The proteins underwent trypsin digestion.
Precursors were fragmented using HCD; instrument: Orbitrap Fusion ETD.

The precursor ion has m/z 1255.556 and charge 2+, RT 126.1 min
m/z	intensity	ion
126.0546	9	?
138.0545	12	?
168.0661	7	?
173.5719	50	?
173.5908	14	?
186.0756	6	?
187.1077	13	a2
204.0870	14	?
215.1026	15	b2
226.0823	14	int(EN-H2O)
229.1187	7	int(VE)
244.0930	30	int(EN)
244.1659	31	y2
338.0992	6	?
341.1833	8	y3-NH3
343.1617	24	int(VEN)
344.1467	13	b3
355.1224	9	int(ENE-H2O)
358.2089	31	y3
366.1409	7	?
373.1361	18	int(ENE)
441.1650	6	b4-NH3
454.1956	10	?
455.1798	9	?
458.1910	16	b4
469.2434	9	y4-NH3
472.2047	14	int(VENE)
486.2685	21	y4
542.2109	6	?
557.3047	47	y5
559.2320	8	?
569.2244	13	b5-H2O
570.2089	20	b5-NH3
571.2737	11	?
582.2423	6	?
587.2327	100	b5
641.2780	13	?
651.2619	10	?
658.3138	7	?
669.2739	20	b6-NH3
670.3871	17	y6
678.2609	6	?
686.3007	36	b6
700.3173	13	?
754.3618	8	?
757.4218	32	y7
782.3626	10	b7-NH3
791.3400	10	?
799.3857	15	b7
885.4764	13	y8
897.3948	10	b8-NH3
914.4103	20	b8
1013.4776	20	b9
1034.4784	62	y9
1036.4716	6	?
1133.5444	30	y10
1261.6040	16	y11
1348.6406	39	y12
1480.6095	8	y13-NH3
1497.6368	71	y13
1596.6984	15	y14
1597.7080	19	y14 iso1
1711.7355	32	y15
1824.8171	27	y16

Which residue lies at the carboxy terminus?
Lysine, symbol K.

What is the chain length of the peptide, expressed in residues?
Residues: 22.

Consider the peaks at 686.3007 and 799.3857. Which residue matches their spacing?
Here the gap is 113.0850, a match for leucine or isoleucine (L/I) with its residue mass of 113.0841.

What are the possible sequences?
DVENEVLDVC[Methylthio]SQVC[Methylthio]QSLAQNPK
Chance of being right: 99%